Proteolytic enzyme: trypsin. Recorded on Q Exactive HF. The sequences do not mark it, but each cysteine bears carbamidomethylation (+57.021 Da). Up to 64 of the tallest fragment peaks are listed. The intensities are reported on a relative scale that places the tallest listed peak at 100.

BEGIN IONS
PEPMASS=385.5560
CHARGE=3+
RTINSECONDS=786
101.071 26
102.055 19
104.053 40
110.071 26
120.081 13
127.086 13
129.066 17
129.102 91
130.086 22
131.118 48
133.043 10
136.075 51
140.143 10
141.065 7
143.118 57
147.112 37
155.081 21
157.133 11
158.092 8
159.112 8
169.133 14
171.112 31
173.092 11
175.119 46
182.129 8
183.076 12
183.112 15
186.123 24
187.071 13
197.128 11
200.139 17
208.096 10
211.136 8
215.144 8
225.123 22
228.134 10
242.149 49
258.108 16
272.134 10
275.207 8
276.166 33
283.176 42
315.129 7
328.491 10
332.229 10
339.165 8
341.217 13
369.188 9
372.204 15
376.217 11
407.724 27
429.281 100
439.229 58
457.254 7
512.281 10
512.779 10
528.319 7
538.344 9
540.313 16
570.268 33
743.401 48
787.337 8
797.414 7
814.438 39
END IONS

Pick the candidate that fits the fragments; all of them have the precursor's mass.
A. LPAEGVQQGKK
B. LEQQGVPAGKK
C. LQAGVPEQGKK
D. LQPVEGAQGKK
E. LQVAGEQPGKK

E
Ion types: b and y; matched: 3 for A, 3 for B, 5 for C, 5 for D and 12 for E.

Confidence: 0.99
Annotated peaks: 101.071 = immonium Q, 102.055 = immonium E, 129.102 = y1-H2O+, 130.086 = y1-NH3+, 147.112 = y1+, 215.144 = y4++, 225.123 = b2-NH3+, 228.134 = VAG internal, 242.149 = b2+, 258.108 = AGE internal, 275.207 = y2+, 283.176 = PGK internal, 315.129 = GEQ internal, 332.229 = y3+, 341.217 = b3+, 372.204 = y7++, 407.724 = y8++, 429.281 = y4+, 457.254 = y9++, 512.281 = y10-H2O++, 512.779 = y10-NH3++, 540.313 = y5-NH3+, 743.401 = y7+, 797.414 = y8-NH3+, 814.438 = y8+